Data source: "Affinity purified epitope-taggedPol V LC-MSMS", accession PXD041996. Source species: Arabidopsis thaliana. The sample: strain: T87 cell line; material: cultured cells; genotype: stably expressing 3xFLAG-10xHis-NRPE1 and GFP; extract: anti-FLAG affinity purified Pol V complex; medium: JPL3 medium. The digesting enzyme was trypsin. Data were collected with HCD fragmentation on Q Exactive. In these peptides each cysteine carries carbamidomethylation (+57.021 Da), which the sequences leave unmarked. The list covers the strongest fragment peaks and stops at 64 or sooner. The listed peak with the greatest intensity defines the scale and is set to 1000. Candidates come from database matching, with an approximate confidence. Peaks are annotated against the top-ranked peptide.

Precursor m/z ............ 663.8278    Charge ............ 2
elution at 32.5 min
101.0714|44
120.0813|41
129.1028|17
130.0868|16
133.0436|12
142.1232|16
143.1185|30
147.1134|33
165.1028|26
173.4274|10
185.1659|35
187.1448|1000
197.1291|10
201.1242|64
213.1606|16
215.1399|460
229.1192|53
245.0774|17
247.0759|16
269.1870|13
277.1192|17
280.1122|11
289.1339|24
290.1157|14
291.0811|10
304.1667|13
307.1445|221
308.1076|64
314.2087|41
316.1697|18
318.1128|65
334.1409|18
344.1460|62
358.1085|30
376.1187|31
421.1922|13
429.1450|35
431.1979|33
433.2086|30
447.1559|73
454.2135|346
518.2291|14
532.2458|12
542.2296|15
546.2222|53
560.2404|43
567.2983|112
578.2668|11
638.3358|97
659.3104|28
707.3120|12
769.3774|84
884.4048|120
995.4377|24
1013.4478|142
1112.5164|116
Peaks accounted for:
a(2) 187.1448
b(2) 215.1399
y(3) 454.2135
y(2) 307.1445
y(8) 1013.4478
y(7) 884.4048
y(9) 1112.5164
y(4) 567.2983
y(5) 638.3358
y(6) 769.3774
internal-EDMA 447.1559
internal-DMA 318.1128
internal-VE-CO 201.1242
internal-FC 308.1076
internal-VED 344.1460
internal-VE 229.1192
b(3) 314.2087
Imm-F 120.0813
internal-LV-CO 185.1659
y(1) 147.1134
internal-DMAI 431.1979
internal-EDM 376.1187
internal-EDM-H2O 358.1085
y(2)-H2O 289.1339
y(8)-H2O 995.4377
internal-MAI 316.1697
internal-ED 245.0774
y(1)-H2O 129.1028
y(1)-NH3 130.0868
internal-LV 213.1606
internal-DM 247.0759
y(2)-NH3 290.1157
internal-IFC 421.1922
Imm-C(cam) 133.0436
internal-FC-CO 280.1122
b(2)-H2O 197.1291
Candidate: TLVEDMAIFCK, 99%
Mods: only the fixed ones | Elemental formula: C58H95N13O18S2 | Calculated monoisotopic mass: 1325.6359 Da | Error: +3.8 ppm | Bond coverage: 9 of 10 | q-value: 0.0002 | Measured neutral mass: 1325.641 Da | Order not shown by the fragments: T1-L2